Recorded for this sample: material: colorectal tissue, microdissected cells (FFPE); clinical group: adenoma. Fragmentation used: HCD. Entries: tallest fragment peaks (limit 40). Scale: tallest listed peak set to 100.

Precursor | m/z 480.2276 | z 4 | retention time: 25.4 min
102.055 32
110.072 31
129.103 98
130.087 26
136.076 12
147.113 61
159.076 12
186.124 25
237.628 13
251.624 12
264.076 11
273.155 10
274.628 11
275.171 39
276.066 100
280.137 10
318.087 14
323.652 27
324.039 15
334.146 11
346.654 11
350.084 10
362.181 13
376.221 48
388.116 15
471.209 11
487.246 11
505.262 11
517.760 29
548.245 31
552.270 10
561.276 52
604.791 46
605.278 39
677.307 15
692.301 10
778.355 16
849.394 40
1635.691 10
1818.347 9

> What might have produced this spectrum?
ELHGEGSSSGKATGDETGAK (confidence 99%)

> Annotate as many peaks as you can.
y1-H2O+ 129.103; y1+ 147.113; y12++ 561.276; y4+ 376.221; y13++ 604.791; y9+ 849.394; y3+ 275.171; a1+ 102.055; H immonium 110.072; b5-H2O+ 548.245; y11++ 517.760; y1-NH3+ 130.087; internal-GK 186.124; y8+ 778.355; y7+ 677.307; b3-H2O+ 362.181; internal-TG 159.076; y5+ 505.262; b5-H2O++ 274.628; y5-H2O+ 487.246; b7-H2O++ 346.654; b7-H2O+ 692.301; y12-H2O++ 552.270; internal-SGK 273.155